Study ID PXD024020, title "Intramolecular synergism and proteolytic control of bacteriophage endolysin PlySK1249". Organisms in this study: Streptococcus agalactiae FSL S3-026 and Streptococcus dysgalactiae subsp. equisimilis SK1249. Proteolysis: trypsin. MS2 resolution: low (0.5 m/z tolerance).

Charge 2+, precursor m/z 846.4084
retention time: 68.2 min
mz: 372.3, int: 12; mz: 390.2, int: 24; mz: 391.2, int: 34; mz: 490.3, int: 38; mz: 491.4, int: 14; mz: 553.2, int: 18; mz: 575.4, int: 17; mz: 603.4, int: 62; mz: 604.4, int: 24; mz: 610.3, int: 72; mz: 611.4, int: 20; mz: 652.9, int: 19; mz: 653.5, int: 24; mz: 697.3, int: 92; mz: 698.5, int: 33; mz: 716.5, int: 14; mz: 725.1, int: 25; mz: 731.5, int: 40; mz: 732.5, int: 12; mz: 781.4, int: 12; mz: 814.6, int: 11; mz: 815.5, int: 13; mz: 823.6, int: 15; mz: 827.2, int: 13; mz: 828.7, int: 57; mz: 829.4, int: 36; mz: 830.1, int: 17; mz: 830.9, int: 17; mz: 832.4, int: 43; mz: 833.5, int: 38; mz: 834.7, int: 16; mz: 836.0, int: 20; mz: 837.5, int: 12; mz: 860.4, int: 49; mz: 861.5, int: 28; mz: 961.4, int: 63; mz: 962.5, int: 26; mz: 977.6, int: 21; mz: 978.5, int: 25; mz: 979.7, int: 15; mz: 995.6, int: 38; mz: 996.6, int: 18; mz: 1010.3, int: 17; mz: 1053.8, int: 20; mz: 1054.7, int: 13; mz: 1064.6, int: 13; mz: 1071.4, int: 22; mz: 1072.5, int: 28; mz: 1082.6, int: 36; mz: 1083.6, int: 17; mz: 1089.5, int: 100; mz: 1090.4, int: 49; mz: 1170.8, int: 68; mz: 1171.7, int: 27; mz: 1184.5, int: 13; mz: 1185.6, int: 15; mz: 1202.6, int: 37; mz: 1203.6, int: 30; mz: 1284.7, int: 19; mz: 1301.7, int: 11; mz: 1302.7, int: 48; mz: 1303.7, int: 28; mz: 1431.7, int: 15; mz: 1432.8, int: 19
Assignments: 390.2 y3 +ENK, 553.2 y4 +Y, 610.3 y5 +G, 697.3 y6 +S, 860.4 y7 +Y, 961.4 y8 +T, 1089.5 y9 +Q, 1202.6 y10 +L, 1301.7 y11 +V, 725.1 y12^2 +F, 391.2 b3 +GWF, 490.3 b4 +V, 603.4 b5 +L, 731.5 b6 +Q, 832.4 b7 +T, 995.6 b8 +Y, 1082.6 b9 +S, 1302.7 b11 +GY, 1431.7 b12 +E, 372.3 y3-H2O, 1072.5 y9-NH3, 1184.5 y10-H2O, 1185.6 y10-NH3, 814.6 b7-H2O, 815.5 b7-NH3, 977.6 b8-H2O, 978.5 b8-NH3, 575.4 a5, 1284.7 b11-H2O or y11-NH3, 837.5 prec-H2O^2, 491.4 b4 13C, 604.4 b5 13C, 611.4 y5 13C, 698.5 y6 13C, 732.5 b6 13C, 861.5 y7 13C, 962.5 y8 13C, 979.7 b8-NH3 13C, 996.6 b8 13C, 1083.6 b9 13C, 1090.4 y9 13C, 1203.6 y10 13C, 1303.7 b11 13C
Peptide: GWFVLQTYSGYENK
Estimated confidence: 99%
Elemental formula: C80H110N18O23
Cleavages seen: 11 of 13
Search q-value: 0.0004
Precursor neutral mass: 1690.802 Da
Order not shown by the fragments: G1-W2, N13-K14